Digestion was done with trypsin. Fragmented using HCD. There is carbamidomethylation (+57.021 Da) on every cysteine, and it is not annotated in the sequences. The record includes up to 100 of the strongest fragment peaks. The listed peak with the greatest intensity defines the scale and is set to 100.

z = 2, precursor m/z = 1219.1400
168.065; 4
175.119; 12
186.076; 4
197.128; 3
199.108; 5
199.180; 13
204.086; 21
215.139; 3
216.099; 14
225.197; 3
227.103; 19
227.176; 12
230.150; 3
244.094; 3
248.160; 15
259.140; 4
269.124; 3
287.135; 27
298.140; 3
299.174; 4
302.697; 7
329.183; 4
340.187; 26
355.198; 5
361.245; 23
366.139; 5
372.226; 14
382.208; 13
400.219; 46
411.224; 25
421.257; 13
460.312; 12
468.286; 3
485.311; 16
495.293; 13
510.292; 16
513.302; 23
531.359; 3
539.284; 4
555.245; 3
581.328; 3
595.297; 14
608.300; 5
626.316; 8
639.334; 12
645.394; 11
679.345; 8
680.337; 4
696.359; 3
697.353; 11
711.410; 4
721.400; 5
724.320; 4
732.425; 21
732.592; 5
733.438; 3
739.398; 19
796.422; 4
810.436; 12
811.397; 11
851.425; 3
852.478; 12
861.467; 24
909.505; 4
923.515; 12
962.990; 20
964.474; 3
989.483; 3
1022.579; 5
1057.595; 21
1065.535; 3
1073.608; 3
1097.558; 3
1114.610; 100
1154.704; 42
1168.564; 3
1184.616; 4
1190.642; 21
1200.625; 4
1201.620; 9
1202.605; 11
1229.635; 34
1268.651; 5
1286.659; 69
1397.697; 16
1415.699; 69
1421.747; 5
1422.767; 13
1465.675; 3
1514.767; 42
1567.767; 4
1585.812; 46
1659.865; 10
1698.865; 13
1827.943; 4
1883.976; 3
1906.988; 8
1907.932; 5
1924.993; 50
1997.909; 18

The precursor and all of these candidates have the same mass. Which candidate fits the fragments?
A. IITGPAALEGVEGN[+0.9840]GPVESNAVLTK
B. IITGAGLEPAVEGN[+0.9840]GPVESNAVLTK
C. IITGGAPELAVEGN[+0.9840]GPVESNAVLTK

C, peptide IITGGAPELAVEGN[+0.9840]GPVESNAVLTK. Count of matched b and y ions: 16 for A, 21 for B and 23 for C.

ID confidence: 99%
Peak annotations: 248.160 y2 | 361.245 y3 | 460.312 y4 | 645.394 y6 | 732.425 y7 | 861.467 y8 | 1057.595 y10 | 1114.610 y11 | 1229.635 y12 | 1286.659 y13 | 1415.699 y14 | 1514.767 y15 | 1585.812 y16 | 1698.865 y17 | 1827.943 y18 | 1924.993 y19 | 962.990 y19^2 | 227.176 b2 | 513.302 b6 | 739.398 b8 | 852.478 b9 | 923.515 b10 | 1022.579 b11 | 230.150 y2-H2O | 1268.651 y13-H2O | 1397.697 y14-H2O | 1906.988 y19-H2O | 1907.932 y19-NH3 | 1097.558 y23-NH3^2 | 495.293 b6-H2O | 1190.642 b13-H2O | 199.180 a2 | 485.311 a6 | 197.128 int. PV | 199.108 int. PE-CO | 215.139 int. IT | 216.099 int. TGG | 227.103 int. PE | 287.135 int. TGGA | 298.140 int. APE | 329.183 int. ITGG | 340.187 int. PEL | 411.224 int. APEL | 510.292 int. PELAV | 639.334 int. PELAVE